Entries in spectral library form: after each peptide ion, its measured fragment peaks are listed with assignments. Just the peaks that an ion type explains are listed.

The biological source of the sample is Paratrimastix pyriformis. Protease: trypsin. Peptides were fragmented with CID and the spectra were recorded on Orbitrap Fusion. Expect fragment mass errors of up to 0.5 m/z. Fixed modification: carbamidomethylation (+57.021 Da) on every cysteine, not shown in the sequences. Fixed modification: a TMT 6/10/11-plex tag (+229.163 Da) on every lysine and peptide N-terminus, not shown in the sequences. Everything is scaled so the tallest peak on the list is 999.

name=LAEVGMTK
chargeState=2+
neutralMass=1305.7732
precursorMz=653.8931
315.39 -- 229 a1
343.30 -- 459 b1
376.35 -- 305 y1
386.33 -- 63 a2
414.30 -- 367 b2
415.11 -- 34 b2+i
477.30 -- 314 y2
515.26 -- 94 a3
543.32 -- 999 b3
608.30 -- 201 y3
609.30 -- 67 y3+i
642.32 -- 623 b4
644.83 -- 448 prec-H2O(2+)
665.31 -- 873 y4
666.34 -- 61 y4+i
699.35 -- 223 b5
764.48 -- 777 y5
802.41 -- 33 a6
830.44 -- 215 b6
875.53 -- 78 y6-H2O
893.51 -- 444 y6
931.59 -- 191 b7
946.55 -- 32 y7-H2O
964.61 -- 942 y7
Confidence: 0.99

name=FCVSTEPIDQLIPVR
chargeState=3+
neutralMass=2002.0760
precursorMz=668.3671
371.27 -- 686 y3
372.31 -- 50 y3+i
484.29 -- 206 y4
485.35 -- 32 y4+i
525.86 -- 185 y9(2+) or b7(2+)
597.31 -- 45 y5
636.27 -- 41 b3
703.86 -- 106 b10(2+)
760.53 -- 849 b11(2+)
817.01 -- 999 b12(2+)
824.34 -- 20 b5
840.65 -- 48 y7
953.61 -- 245 y8 or b6
Confidence: 0.99

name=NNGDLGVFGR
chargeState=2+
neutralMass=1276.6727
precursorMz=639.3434
344.30 -- 36 b1
362.18 -- 50 y3-NH3
379.21 -- 24 y3
458.29 -- 24 b2
478.22 -- 10 y4
535.27 -- 24 y5
613.24 -- 30 b4-NH3
630.49 -- 999 prec-H2O(2+)
648.37 -- 554 y6
649.46 -- 44 y6+i
743.31 -- 29 b5
800.42 -- 70 b6
820.37 -- 34 y8
871.56 -- 22 a7
882.46 -- 12 b7-NH3
899.52 -- 133 b7
934.49 -- 49 y9
1046.51 -- 39 b8
1103.59 -- 40 b9
Confidence: 0.99

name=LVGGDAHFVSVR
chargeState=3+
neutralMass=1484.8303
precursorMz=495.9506
175.16 -- 41 y1
361.25 -- 95 y3
372.74 -- 264 y6(2+)
408.26 -- 999 y7(2+)
440.32 -- 621 b7(2+)
460.28 -- 405 y4
461.34 -- 48 y4+i
489.90 -- 173 prec-H2O(3+)
513.81 -- 179 b8(2+) or y10-H2O(2+)
572.30 -- 34 y11(2+)
607.36 -- 800 y5
608.43 -- 129 y5+i
671.34 -- 847 b5
672.45 -- 136 b5+i
744.37 -- 48 y6
745.24 -- 20 y6+i
Confidence: 0.99

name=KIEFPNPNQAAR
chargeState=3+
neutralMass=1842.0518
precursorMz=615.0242
280.15 -- 71 y5(2+)
294.24 -- 80 b1(2+)
350.95 -- 155 b2(2+)
415.27 -- 999 b3(2+)
434.29 -- 68 y8(2+)
488.79 -- 542 b4(2+)
537.63 -- 112 b5(2+)
585.62 -- 89 b6-H2O(2+)
594.26 -- 806 b6(2+)
609.22 -- 396 prec-H2O(3+)
628.85 -- 83 y11(2+)
643.09 -- 103 b7(2+)
656.28 -- 386 y6
657.11 -- 178 y6+i
699.94 -- 164 b8(2+)
770.33 -- 147 y7
799.45 -- 117 b10(2+)
829.64 -- 130 b3
834.96 -- 128 b11(2+)
867.48 -- 560 y8
868.51 -- 113 y8+i
976.67 -- 138 b4
1014.55 -- 176 y9
Confidence: 0.99